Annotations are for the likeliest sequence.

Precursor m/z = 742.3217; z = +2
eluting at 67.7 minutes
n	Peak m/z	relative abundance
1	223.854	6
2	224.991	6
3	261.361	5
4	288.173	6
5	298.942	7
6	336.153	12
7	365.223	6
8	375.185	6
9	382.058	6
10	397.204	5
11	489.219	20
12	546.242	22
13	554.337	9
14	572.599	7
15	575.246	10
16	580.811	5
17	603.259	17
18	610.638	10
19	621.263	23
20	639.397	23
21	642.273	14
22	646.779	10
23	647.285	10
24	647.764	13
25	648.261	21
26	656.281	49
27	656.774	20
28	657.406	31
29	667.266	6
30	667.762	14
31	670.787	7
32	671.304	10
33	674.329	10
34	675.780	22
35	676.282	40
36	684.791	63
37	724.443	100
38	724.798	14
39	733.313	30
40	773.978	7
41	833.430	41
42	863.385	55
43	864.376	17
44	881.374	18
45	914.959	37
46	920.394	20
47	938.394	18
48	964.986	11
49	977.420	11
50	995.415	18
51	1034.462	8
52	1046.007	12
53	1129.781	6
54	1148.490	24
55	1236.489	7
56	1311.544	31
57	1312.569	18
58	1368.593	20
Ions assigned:
y3 +YGP 336.153
y7 621.263
y9 +PY 881.374
y10 +G 938.394
y11 +G 995.415
b4 489.219
b5 +G 546.242
b6 +G 603.259
b8 +PY 863.385
b9 +G 920.394
b10 +G 977.420
b11 +G 1034.462
b12 +N 1148.490
b13 +Y 1311.544
b13^2+ 656.281
b14 +G 1368.593
b14^2+ 684.791
b13-H2O^2+ 647.285
b13-NH3^2+ 647.764
b14-H2O^2+ 675.780
b14-NH3^2+ 676.282
p-H2O^2+ 733.313
b13-NH3^2+ iso1 648.261
Likeliest peptide: SRNMGGPYGGGNYGP
Confidence: 99%
Mods: none; Formula: C62H90N20O21S; Monoisotopic mass: 1482.6310 Da; Precursor error: -1.5 ppm; Cleavages seen: 10 of 14; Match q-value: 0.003; Protein's organism: Homo sapiens; Order taken from the database: S1-M4, P7-Y8

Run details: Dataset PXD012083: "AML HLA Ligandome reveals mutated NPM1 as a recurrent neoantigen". Material from Homo sapiens was analysed. The sample: material: peripheral blood mononuclear cells; clinical group: acute myeloid leukemia; extract: HLA-bound peptides (immunoprecipitation). The spectra come from peptides that were not subjected to protease digestion. Peptide fragmentation: CID.